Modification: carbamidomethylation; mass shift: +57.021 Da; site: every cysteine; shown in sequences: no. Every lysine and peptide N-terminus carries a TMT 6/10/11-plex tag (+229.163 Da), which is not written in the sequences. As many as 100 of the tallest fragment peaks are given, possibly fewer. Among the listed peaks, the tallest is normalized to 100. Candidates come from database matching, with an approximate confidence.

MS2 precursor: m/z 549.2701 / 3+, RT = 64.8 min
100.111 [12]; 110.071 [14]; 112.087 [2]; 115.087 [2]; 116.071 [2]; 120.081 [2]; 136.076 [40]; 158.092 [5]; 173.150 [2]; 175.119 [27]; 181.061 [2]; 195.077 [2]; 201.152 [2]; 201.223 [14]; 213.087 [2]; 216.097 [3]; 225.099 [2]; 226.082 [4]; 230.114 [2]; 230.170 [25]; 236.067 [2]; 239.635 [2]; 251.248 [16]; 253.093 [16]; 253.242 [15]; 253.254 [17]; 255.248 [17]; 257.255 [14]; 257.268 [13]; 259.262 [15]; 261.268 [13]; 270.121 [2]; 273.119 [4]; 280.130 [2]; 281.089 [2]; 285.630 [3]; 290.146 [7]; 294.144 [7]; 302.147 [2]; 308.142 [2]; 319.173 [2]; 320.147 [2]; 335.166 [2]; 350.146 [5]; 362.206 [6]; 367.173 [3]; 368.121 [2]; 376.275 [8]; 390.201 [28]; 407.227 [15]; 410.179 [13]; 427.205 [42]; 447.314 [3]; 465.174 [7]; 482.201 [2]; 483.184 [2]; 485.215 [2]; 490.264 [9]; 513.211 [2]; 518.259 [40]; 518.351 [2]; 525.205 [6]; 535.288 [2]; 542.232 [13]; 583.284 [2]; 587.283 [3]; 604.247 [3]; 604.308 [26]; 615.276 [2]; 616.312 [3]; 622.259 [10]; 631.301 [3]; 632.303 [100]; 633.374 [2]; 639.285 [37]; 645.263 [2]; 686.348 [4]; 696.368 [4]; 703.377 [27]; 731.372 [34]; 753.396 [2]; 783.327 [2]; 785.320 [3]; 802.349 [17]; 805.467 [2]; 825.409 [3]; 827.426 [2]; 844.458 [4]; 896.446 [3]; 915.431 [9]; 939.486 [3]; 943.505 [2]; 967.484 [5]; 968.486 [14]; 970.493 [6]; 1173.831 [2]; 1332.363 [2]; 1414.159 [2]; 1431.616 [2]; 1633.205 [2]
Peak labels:
175.119  y1 +R
290.146  y2 +D
427.205  y3 +H
542.232  y4 +D
639.285  y5 +P
320.147  y5^2
802.349  y6 +Y
915.431  y7 +I
390.201  b1 +C
518.259  b2 +Q
632.303  b3 +N
731.372  b4 +V
844.458  b5 +I
158.092  y1-NH3
273.119  y2-NH3
410.179  y3-NH3
525.205  y4-NH3
622.259  y5-NH3
785.320  y6-NH3
615.276  b3-NH3
827.426  b5-NH3
362.206  a1
490.264  a2
604.308  a3
703.377  a4
213.087  internal PD
225.099  internal DH-CO
253.093  internal DH
350.146  internal PDH
368.121  internal DHD
465.174  internal PDHD
513.211  internal YPDH
110.071  immonium H
112.087  immonium R-NH3
136.076  immonium Y
230.170  intact tag
Suggested sequence: CQNVIYPDHDR (near certain, 99%)
Molecular formula: C67[13C]4H109N20[15N]O22S; Precursor mass error: +0.2 ppm; Intensity explained: 65%; Bonds covered: 10 of 10; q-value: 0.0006; Protein: Protein quiver (MGAL_10B041811, A0A8B6E6S8); Precursor neutral mass: 1644.788 Da; Order not fixed by the main ion series: none

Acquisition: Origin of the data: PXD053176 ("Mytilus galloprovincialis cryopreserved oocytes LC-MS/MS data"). The sample originates from Mytilus galloprovincialis. Sample details: material: oocytes; multiplexed conditions: seawater control, DMSO 1.5 M, ethylene glycol 1.5 M, each cryoprotectant with flash freezing or monitored slow freezing; fraction: 2. Protein cleavage by trypsin. Acquisition was done on LTQ Orbitrap Elite.